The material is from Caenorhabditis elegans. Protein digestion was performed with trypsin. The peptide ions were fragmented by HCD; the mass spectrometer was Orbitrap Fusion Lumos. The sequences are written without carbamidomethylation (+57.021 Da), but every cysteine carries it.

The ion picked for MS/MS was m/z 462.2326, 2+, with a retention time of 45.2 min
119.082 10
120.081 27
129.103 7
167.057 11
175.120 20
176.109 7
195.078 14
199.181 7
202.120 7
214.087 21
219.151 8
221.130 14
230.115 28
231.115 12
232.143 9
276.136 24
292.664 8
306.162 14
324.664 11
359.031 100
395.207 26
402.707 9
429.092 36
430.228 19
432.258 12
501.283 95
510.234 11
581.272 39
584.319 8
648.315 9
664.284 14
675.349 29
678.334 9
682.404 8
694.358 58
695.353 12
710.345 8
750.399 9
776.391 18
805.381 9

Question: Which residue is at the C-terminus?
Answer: Arginine [R].

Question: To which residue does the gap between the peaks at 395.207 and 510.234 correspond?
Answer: The spacing comes out at 115.027. That corresponds to aspartate (D), residue mass 115.027.

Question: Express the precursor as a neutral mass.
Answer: Mass (neutral) 922.451 Da, computed as (m/z − 1.00728) × 2.

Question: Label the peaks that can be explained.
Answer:
175.120 y1 +R
395.207 y3 +GY
510.234 y4 +D
581.272 y5 +A
694.358 y6 +L
230.115 b2 +TQ
402.707 y7-18(2+)
202.120 a2

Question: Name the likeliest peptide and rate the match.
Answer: TQLADGYR (very strong, 99%)

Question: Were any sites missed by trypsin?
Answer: No missed sites.

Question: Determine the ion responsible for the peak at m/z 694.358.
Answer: m/z 694.358, ion y6, the last 6 residues (LADGYR), charge 1+.